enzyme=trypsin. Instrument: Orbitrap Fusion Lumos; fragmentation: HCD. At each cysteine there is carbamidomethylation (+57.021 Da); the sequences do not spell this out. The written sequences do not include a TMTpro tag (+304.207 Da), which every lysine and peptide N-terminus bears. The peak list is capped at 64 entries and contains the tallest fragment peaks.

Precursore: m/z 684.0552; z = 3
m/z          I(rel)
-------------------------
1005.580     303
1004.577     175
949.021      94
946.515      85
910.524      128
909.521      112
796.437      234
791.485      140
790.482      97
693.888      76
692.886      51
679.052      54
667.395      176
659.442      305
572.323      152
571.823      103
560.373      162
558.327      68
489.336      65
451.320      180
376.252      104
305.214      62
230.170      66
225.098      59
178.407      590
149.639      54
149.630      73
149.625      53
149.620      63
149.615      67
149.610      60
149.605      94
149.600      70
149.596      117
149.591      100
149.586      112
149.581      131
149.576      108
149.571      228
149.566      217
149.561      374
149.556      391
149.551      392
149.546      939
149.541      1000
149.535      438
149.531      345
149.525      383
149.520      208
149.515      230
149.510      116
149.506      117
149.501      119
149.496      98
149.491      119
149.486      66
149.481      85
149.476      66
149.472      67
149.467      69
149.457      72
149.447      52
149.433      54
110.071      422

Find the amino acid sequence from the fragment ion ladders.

Precursor (3+) at m/z 684.0552: neutral mass 2049.144 Da.

y series, read from the C-terminus, beginning at water plus a proton (19.018):
y1 451.320: +432.302 = K(+304.21)
y3 667.395: +216.075 = a gap consistent with D + T, or E + S
y4 796.437: +129.042 = E
y5 909.521: +113.084 = L/I
Last y ion to whole peptide (MH+): 1140.63 = a gap that this step does not resolve

b fragments, read from the N-terminus, starting with one proton (1.007):
b1 376.252: +375.245 = A with the terminal +304.21
b2 489.336: +113.084 = L/I
b3 560.373: +71.037 = A
b4 659.442: +99.069 = V
b5 790.482: +131.040 = M
b7 1004.577: +214.095 = a gap consistent with D + V

From b 1004.577, y 909.521 and the neutral mass: 137.06 = H

Result: ALAVM<gap 214.095>HLE<gap 216.075>K, incomplete where a mass is shown. I and L are not distinguished.

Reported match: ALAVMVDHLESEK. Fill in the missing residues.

Gap 214.095 -> VD (214.095)
Gap 216.075 -> SE (216.075)
Total: 2049.143 Da calculated, 2049.144 Da from the precursor.

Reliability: near certain, 99%
What each peak is:
110.07 → Imm-H
659.44 → b4+
796.44 → y4+
451.32 → y1+
667.40 → y3+
1004.58 → b7+
560.37 → b3+
910.52 → y5+ isotope
909.52 → y5+
376.25 → b1+
790.48 → b5+
489.34 → b2+
305.21 → whole tag